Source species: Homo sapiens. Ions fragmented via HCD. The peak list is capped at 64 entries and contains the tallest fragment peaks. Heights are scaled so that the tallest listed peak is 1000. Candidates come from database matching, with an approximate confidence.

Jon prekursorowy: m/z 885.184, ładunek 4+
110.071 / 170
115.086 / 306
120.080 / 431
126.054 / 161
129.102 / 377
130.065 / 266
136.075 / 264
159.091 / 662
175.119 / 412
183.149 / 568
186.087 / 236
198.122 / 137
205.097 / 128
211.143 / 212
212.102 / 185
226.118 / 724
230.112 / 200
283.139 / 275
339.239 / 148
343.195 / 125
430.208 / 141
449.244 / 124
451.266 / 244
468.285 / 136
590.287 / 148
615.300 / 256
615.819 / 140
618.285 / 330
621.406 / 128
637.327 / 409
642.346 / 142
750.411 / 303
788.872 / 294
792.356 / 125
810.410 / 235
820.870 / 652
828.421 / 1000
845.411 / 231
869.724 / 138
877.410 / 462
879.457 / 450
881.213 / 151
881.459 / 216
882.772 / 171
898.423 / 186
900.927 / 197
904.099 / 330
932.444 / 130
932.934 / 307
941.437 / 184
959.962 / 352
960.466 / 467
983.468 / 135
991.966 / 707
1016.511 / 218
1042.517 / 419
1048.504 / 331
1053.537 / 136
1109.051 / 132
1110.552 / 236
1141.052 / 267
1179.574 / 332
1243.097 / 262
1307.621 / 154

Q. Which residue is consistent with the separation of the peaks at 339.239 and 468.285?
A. Peak-to-peak difference 129.046; matches glutamate (E), residue mass 129.043.

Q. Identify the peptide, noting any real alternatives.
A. PIKESSWPQGFGQLTQLGM[Oxidation]EQHYELGEYIR
Posterior probability: 99%

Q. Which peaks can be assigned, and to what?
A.
* 110.071 = imm(H)
* 120.080 = imm(F)
* 136.075 = imm(Y)
* 159.091 = imm(W)
* 175.119 = y1
* 183.149 = a2
* 186.087 = QG internal
* 198.122 = PQ-CO internal
* 205.097 = GF internal
* 211.143 = b2
* 212.102 = TQ-H2O internal
* 226.118 = PQ internal
* 230.112 = TQ internal
* 283.139 = PQG internal
* 339.239 = b3
* 343.195 = QLT internal
* 430.208 = PQGF internal
* 451.266 = y3
* 468.285 = b4
* 590.287 = y9++
* 637.327 = y5
* 642.346 = b6
* 750.411 = y6
* 788.872 = y13-CH4SO++
* 792.356 = y12++
* 810.410 = b7-H2O
* 820.870 = y13++
* 828.421 = b7
* 845.411 = y14-CH4SO++
* 877.410 = y14++
* 879.457 = y7
* 904.099 = y23+++
* 932.444 = y15-H2O++
* 932.934 = y15-NH3++
* 941.437 = y15++
* 959.962 = y16-CH4SO++
* 960.466 = y16-CH4SO++ M+1
* 991.966 = y16++
* 1016.511 = y17-CH4SO++
* 1042.517 = y8
* 1048.504 = y17++
* 1053.537 = b9
* 1109.051 = y19-CH4SO++
* 1110.552 = b10
* 1141.052 = y19++
* 1179.574 = y9
* 1243.097 = y21++
* 1307.621 = y10

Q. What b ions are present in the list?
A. b2, b3, b4, b6, b7, b9 and b10.